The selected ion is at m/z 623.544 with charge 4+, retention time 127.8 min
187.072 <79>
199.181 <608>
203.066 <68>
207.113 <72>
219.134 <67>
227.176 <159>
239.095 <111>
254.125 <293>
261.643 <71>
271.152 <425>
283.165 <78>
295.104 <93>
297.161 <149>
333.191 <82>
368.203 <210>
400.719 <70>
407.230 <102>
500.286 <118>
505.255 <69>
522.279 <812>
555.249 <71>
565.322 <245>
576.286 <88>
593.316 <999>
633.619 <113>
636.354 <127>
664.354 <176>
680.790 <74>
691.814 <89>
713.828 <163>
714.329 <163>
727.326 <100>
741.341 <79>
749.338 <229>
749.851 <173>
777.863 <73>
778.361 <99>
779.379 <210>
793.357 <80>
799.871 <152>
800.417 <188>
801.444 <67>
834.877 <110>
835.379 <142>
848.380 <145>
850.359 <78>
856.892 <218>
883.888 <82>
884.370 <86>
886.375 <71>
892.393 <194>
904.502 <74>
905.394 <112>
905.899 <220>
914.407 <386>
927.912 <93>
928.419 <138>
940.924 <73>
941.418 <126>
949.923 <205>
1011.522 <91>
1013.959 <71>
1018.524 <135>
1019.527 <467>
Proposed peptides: not identified

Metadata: Species listed for the study: Homo sapiens and Mus musculus. The peptides result from digestion with trypsin. Measured on Q Exactive.